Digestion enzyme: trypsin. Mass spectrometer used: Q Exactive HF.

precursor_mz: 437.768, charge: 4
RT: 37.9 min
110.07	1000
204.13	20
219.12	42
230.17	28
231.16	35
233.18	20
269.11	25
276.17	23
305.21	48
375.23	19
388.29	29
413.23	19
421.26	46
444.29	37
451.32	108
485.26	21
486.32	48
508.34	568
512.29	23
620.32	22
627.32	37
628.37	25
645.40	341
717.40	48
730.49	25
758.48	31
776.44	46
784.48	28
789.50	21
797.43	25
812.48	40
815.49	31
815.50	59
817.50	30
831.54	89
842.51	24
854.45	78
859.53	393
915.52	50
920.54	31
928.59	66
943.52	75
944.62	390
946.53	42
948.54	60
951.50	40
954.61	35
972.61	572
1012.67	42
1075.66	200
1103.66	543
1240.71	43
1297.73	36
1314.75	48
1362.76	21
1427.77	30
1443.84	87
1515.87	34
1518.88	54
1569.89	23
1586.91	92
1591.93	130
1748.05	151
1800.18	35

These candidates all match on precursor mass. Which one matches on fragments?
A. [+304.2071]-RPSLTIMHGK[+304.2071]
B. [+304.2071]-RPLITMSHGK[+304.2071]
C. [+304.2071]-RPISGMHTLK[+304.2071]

Chosen: A ([+304.2071]-RPSLTIMHGK[+304.2071]).

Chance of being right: 0.99
Peak annotations:
451.32,y1
508.34,y2
776.44,y4
231.16,b1++
645.40,b3
758.48,b4
859.53,b5
972.61,b6
1103.66,b7
1240.71,b8
1297.73,b9
628.37,b3-NH3
842.51,b5-NH3
421.26,b5-H2O++
954.61,b6-H2O
730.49,a4
831.54,a5
944.62,a6
1075.66,a7
1748.05,p
269.11,internal MH
110.07,imm. H
305.21,cleaved tag